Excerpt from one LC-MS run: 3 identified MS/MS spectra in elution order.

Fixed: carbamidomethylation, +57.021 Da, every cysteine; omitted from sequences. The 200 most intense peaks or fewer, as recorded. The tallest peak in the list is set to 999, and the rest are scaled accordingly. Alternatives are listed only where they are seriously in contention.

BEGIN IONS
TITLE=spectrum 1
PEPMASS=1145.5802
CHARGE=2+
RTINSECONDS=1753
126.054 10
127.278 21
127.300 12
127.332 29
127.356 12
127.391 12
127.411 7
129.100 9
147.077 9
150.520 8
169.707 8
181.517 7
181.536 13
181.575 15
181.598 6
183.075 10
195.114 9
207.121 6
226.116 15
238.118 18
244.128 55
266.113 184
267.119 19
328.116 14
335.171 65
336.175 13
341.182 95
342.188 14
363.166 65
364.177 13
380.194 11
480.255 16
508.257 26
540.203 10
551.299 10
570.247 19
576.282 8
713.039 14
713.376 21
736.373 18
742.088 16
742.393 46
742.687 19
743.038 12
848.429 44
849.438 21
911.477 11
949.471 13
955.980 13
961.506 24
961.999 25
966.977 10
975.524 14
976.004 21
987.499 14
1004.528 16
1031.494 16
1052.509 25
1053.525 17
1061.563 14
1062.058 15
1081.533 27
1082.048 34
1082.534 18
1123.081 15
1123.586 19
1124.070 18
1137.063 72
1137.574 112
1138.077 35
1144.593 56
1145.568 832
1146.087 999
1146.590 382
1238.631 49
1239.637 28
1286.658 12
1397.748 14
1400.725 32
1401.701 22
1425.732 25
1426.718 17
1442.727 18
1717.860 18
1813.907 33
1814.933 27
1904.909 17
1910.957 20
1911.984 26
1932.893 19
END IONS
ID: (pyro)-QGPPPPPQGGRPHRPPQGQPPQ
P(correct): 90%
Monoisotopic mass: 2289.1515 Da
Mass error: -2.5 ppm
Bonds covered: 10 of 21
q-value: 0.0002
Source protein: Basic salivary proline-rich protein 3 (PRB3, Q04118)
Peak assignments:
266.113,b3
1137.574,precursor-17(2+)+i
341.182,y3
1137.063,precursor-17(2+)
335.171,a4
363.166,b4
244.128,y2
1238.631,y11
848.429,y8
1138.077,precursor-17(2+)+2i
1813.907,y17-17
1239.637,y11+i
1081.533,y21-17(2+)
1052.509,b11
1425.732,b14-17
849.438,y8+i
1910.957,y18-17
267.119,b3+i
1442.727,b14
238.118,a3
1004.528,y9
1062.058,y20(2+)+i
987.499,y9-17
342.188,y3+i
1061.563,y20(2+)
336.175,a4+i
955.980,y18-17(2+)
1286.658,b13
911.477,b18(2+)
380.194,internal PPQG
966.977,b19-17(2+)
147.077,y1
195.114,internal PP

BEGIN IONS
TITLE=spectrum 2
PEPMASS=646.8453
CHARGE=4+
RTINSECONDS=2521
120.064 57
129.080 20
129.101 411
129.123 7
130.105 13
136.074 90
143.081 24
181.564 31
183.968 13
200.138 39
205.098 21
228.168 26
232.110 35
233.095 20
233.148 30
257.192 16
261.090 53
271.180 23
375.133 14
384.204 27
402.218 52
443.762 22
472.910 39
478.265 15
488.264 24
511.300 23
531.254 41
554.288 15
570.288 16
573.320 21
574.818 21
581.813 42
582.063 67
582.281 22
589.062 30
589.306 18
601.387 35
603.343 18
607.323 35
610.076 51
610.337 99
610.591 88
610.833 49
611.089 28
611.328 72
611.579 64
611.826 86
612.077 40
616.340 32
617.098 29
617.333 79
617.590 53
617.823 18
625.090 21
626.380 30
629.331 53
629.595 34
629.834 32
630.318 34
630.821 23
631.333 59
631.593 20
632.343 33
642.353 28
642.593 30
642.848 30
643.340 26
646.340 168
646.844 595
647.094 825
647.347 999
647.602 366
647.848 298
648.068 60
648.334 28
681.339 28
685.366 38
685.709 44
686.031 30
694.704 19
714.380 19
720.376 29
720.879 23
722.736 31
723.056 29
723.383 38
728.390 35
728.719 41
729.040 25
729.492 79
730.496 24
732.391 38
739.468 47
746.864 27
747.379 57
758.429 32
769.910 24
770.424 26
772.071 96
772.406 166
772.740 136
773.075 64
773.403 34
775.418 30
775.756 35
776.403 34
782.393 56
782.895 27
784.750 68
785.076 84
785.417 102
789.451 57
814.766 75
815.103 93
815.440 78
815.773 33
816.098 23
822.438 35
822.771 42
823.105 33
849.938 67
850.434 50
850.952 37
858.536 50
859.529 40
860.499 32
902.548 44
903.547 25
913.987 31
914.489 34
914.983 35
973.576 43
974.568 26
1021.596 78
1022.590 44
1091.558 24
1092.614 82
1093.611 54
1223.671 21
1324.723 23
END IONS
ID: AAKMEVKKCVDTMAYEKRVLIT
P(correct): 99%
Monoisotopic mass: 2583.3587 Da
Mass error: -2.5 ppm
Bonds covered: 17 of 21
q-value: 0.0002
Source protein: Secretoglobin family 1D member 1 (SCGB1D1, O95968)
Peak assignments:
647.347,precursor(4+)+2i
647.094,precursor(4+)+i
646.844,precursor(4+)
647.602,precursor(4+)+3i
772.406,y19(3+)+i
772.740,y19(3+)+2i
772.071,y19(3+)
815.103,y20(3+)+i
136.074,imm Y
611.826,y20(4+)+2i
729.492,y6
815.440,y20(3+)+2i
1021.596,y8
814.766,y20(3+)
611.328,y20(4+)
784.750,b20(3+)
849.938,y14(2+)
611.579,y20(4+)+i
773.075,y19(3+)+3i
120.064,y1
782.393,b14(2+)
402.218,b4
858.536,y7
850.434,y14(2+)+i
1022.590,y8+i
822.771,b21(3+)+i
728.719,y18(3+)+i
531.254,b5
612.077,y20(4+)+3i
685.366,y17(3+)
728.390,y18(3+)
914.983,y15(2+)+2i
822.438,b21(3+)
914.489,y15(2+)+i
630.318,b6
823.105,b21(3+)+2i
815.773,y20(3+)+3i
758.429,b7
913.987,y15(2+)
642.848,precursor-17(4+)+i
233.148,y2
642.593,precursor-17(4+)
720.376,y12(2+)
681.339,b12(2+)
642.353,precursor-18(4+)
782.895,b14(2+)+i
746.864,b13(2+)
384.204,b4-18
143.081,b2
730.496,y6+i
769.910,y13(2+)
1324.723,y11
511.300,y8(2+)
271.180,b3
720.879,y12(2+)+i
443.762,b8(2+)
1223.671,y10
573.320,b10(2+)
603.343,y10-18(2+)
375.133,internal CVD

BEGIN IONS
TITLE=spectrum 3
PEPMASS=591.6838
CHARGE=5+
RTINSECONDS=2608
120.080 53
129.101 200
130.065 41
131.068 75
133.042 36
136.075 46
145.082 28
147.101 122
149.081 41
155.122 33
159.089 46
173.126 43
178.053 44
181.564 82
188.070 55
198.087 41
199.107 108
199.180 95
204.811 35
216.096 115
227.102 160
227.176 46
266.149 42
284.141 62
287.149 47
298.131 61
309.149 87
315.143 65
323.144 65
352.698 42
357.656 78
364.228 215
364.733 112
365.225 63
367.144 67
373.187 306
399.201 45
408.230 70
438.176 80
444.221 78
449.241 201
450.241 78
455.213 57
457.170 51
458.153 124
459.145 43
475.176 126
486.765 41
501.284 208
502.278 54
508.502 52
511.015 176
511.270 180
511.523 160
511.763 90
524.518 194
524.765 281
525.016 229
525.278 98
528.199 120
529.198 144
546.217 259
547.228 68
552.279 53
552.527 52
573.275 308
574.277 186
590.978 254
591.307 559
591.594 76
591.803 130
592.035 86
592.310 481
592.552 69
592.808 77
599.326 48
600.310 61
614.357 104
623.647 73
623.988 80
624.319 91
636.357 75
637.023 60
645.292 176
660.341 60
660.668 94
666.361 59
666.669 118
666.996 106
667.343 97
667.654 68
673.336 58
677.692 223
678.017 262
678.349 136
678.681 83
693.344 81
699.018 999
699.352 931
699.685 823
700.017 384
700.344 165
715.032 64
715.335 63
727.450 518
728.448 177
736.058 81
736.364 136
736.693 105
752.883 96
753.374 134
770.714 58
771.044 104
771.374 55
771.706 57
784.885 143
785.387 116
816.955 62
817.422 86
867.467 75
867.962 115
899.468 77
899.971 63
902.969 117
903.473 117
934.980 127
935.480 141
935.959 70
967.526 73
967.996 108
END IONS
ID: QWCAVSQPEATKCFQWQRNM(ox)RKV
P(correct): 90%
Monoisotopic mass: 2953.3898 Da
Mass error: -2.4 ppm
Bonds covered: 9 of 22
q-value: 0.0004
Source protein: Lactotransferrin (LTF, P02788)
Peak assignments:
699.018,y16(3+)
699.352,y16(3+)+i
699.685,y16(3+)+2i
700.017,y16(3+)+3i
546.217,b4
645.292,b5
529.198,b4-17
784.885,y11(2+)
935.480,y14(2+)+i
934.980,y14(2+)
475.176,b3
458.153,b3-17
528.199,b4-18
666.669,y15(3+)
785.387,y11(2+)+i
771.044,y18(3+)+i
752.883,y11-64(2+)
899.468,y13(2+)
623.647,y14(3+)
315.143,b2
899.971,y13(2+)+i
770.714,y18(3+)
771.706,y18(3+)+3i
771.374,y18(3+)+2i
120.080,imm F
457.170,b3-18
287.149,a2
159.089,imm W
133.042,imm C(cam)

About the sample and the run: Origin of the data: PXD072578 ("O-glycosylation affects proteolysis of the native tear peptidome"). Sample from Homo sapiens. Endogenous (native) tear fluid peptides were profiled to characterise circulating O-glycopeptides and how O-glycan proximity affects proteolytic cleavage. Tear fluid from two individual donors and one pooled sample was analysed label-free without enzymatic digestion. Sample details: material: tear fluid; extract: endogenous peptides (10 kDa filtrate). The workflow contained no protease digestion step. Setup: Orbitrap Eclipse, HCD.